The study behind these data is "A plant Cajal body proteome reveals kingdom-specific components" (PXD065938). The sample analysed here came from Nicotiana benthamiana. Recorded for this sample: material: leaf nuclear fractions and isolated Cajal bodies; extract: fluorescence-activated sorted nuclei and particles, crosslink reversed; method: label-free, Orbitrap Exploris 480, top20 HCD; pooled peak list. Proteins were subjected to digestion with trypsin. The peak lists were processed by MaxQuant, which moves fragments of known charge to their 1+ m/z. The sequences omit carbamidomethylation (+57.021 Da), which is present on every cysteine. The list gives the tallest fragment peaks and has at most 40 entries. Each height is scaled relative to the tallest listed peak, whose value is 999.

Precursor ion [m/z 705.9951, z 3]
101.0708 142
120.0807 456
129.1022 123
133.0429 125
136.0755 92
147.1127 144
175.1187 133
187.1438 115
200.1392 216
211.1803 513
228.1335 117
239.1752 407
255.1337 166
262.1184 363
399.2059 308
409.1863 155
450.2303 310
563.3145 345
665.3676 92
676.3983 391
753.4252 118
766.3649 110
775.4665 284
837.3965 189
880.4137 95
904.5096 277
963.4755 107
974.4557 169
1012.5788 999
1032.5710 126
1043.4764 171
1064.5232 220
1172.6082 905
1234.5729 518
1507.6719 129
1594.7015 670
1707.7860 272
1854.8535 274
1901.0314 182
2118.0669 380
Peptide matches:
  FNFLSASDPYHAYYQHR | 99%
Molecular formula: C99H130N26O27
Explained intensity: 34%
Cleavages seen: 9 of 16
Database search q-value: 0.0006
Residues the ladder does not order: F1-N2, A6-D8, P9-Y10, Y13-H16
Peaks accounted for: y13+ = 1594.7015, y9+ = 1234.5729, Imm-F = 120.0807, b2+ = 262.1184, y15+ = 1854.8535, y14+ = 1707.7860, y6+ = 837.3965, y7+ = 974.4557, b3+ = 409.1863, Imm-Q = 101.0708, y1+ = 175.1187, y12+ = 1507.6719, y5+ = 766.3649, Imm-Y = 136.0755